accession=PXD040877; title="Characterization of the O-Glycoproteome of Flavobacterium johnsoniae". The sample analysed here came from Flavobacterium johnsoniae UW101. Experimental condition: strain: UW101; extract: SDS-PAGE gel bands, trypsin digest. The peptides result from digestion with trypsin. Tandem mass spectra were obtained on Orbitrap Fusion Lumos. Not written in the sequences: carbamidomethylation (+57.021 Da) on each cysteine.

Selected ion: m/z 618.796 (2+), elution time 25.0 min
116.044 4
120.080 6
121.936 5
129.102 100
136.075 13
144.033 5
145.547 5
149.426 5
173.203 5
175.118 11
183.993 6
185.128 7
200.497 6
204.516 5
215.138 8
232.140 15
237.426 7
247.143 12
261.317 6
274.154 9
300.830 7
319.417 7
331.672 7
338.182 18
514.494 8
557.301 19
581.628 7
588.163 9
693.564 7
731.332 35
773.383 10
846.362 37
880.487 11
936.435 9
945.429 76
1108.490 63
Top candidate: KYVDTYEYR (high)
Mods: none | Elemental formula: C57H81N13O18 | Monoisotopic mass: 1235.5823 Da | Source protein: Hypothetical lipoprotein (Fjoh_3948, A5FCW7) | Organism: Flavobacterium johnsoniae | Neutral mass: 1235.577 Da | Residues whose order the peaks leave open: T5-E7
What each peak is: immonium Y = 136.08; y1 = 175.12; b2-H2O = 274.15; y2 = 338.18; y5 = 731.33; y6 = 846.36; y7 = 945.43; y8 = 1108.49